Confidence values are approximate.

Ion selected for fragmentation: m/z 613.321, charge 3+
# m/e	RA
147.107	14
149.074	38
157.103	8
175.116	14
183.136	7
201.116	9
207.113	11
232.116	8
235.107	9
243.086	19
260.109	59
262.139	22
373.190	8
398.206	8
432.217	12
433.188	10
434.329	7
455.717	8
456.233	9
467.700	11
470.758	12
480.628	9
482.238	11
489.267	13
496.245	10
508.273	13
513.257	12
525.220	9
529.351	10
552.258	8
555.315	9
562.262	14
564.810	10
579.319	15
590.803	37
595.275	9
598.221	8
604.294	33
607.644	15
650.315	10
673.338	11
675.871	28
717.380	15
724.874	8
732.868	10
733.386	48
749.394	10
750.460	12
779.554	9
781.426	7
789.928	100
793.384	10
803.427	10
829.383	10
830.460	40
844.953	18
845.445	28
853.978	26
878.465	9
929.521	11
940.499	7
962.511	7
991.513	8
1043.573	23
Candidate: MQIDGIHNVLIDNIDK [0.99]
Intensity explained: 46%; Protein: Vesicle-associated membrane protein, putative (TGME49_230430, A0A125YLL7); Location: 132-147; Organism: Toxoplasma gondii; Neutral mass: 1836.941 Da; Stretches of unproven order: M1-Q2, G5-H7, N13-I14, D15-K16
Annotated peaks: 260.109 (b(2)) | 262.139 (y(2)) | 373.190 (b(3)) | 489.267 (y(4)) | 604.294 (y(5)) | 607.644 (parent-NH3(3+)) | 675.871 (y(12)(2+)) | 717.380 (y(6)) | 724.874 (y(13)-NH3(2+)) | 733.386 (y(13)(2+)) | 789.928 (y(14)(2+)) | 830.460 (y(7)) | 844.953 (y(15)-H2O(2+)) | 845.445 (y(15)-NH3(2+)) | 929.521 (y(8)) | 1043.573 (y(9))

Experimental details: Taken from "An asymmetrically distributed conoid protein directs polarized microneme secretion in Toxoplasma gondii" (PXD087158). The sample material stems from Toxoplasma gondii ME49. Recorded for this sample: extract: streptavidin enrichment of biotinylated proteins, in-gel tryptic digest. Protein digestion was performed with trypsin.